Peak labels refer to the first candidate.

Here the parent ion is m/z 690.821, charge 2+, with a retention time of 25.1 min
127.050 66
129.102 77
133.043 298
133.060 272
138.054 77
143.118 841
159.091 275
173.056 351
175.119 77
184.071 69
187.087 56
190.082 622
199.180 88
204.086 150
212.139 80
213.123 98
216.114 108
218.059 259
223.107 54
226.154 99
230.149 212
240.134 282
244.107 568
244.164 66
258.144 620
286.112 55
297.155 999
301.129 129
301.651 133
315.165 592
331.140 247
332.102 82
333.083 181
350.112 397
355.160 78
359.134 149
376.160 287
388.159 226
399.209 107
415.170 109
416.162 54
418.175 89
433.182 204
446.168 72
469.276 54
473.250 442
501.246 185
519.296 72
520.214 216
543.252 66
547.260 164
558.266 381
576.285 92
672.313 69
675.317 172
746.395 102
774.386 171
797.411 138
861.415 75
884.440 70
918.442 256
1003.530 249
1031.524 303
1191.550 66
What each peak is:
ion	m/z
y1 +N	133.060
y2 +G	190.082
y3 +C[+57.0215]	350.112
y5 +GL	520.214
b4	547.260
b5 +Q	675.317
b6 +V	774.386
b7 +S	861.415
b8 +G	918.442
b9 +L	1031.524
b10 +C[+57.0215]	1191.550
y2-NH3	173.056
y3-H2O	332.102
y3-NH3	333.083
y4-NH3	446.168
a6	746.395
a9	1003.530
internal-SGL-H2O	240.134
internal-SGL	258.144
internal-QVS-H2O	297.155
internal-QVS	315.165
internal-GLC[+57.0215]	331.140
internal-SGLC[+57.0215]	418.175
imm. C(cam)	133.043
First choice: RFQDQVSGLC[+57.0215]GN, 99%
Elemental formula: C56H89N19O20S; Monoisotopic mass: 1379.6252 Da; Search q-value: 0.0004; From protein: Mucin-2 (Fcgbpl1, E9PVG8); Position in protein: 186-197; Protein's organism: Mus musculus; Observed mass: 1379.627 Da; Specificity: one end was not made by the enzyme; Order not shown by the fragments: R1-D4

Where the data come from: Organism(s): Mus musculus. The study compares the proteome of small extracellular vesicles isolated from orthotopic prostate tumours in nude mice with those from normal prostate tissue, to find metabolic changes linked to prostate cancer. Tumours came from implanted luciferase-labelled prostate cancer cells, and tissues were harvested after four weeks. The sample: material: prostate tissue small extracellular vesicles; extract: ultracentrifugation with iodixanol density cushion. Enzyme: trypsin. Spectra from Q Exactive HF, fragmentation method HCD.